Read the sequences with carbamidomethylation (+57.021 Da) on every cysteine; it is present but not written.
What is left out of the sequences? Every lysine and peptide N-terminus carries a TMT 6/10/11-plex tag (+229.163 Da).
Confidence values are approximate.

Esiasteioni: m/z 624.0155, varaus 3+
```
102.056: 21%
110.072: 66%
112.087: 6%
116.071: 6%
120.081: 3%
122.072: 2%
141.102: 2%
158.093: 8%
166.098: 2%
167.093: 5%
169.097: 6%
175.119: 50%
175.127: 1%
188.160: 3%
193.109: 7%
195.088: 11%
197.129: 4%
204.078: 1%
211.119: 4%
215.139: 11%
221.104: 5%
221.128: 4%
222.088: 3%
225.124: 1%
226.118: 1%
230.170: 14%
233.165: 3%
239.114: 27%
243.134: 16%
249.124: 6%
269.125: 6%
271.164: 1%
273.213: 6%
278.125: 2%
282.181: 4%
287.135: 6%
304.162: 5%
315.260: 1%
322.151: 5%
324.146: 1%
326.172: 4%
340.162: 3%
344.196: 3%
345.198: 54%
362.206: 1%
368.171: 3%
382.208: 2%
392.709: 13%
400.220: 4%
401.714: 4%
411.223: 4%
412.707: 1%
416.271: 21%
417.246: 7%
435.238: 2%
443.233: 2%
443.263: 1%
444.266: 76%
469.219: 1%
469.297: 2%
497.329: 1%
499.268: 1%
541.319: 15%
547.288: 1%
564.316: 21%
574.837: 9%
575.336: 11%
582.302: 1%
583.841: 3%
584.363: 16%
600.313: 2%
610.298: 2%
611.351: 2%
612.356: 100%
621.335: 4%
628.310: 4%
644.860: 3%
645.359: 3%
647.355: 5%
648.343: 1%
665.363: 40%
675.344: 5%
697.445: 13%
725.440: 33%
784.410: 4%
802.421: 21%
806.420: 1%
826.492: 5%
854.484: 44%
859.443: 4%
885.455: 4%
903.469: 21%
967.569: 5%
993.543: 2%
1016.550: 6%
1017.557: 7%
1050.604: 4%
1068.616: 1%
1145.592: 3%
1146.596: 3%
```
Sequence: DVPALEITHTFLER
Confidence in the match: 0.99
Alternatives: none close
Modified residues: only the fixed ones | Monoisotopic mass: 1869.0199 Da | Mass error: +2.5 ppm | Explained intensity: 87% | Cleavages seen: 13 of 13 | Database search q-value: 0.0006 | Protein: Amine oxidase [flavin-containing] A (Maoa, Q64133) | Protein's organism: Mus musculus | Order not fixed by the main ion series: none
What each peak is: 102.056 imm(E); 110.072 imm(H); 112.087 imm(R-NH3); 120.081 imm(F); 141.102 int PA-CO; 158.093 y1-NH3; 169.097 int PA; 175.119 y1; 197.129 int VP; 211.119 int TH-CO; 215.139 int IT; 221.104 int TH-H2O; 221.128 int TF-CO; 225.124 int LE-H2O; 230.170 whole tag; 239.114 int TH; 243.134 int LE; 249.124 int TF; 282.181 int PAL; 287.135 y2-NH3; 304.162 y2; 322.151 int THT-H2O; 340.162 int THT; 344.196 int TFL-H2O; 345.198 b1; 362.206 int TFL; 392.709 y6-H2O++; 400.220 y3-NH3; 401.714 y6++; 411.223 int PALE; 416.271 a2; 417.246 y3; 443.233 y7-H2O++; 444.266 b2; 499.268 int HTFL; 541.319 b3; 547.288 y4-NH3; 564.316 y4; 584.363 a4; 612.356 b4; 621.335 y10-NH3++; 644.860 b10-H2O++; 645.359 b10-H2O++ isotope; 647.355 y5-H2O; 665.363 y5; 697.445 a5; 725.440 b5; 784.410 y6-H2O; 802.421 y6; 826.492 a6; 854.484 b6; 885.455 y7-H2O; 903.469 y7; 967.569 b7; 1016.550 y8; 1017.557 y8 isotope; 1050.604 b8-H2O; 1068.616 b8; 1145.592 y9; 1146.596 y9 isotope

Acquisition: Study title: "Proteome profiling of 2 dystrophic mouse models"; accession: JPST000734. The sample was obtained from Mus musculus. Conditions of this sample: strain: C57BL/6 background; material: tibialis anterior muscle; health: mixed: healthy and Duchenne muscular dystrophy models; time: 80 weeks of age; multiplexed genotypes: wild type, mdx, mdx52 (3 mice each); fraction: IEF fraction 53. Peptides were produced with trypsin as the protease. MS instrument: Q Exactive | fragmentation: HCD.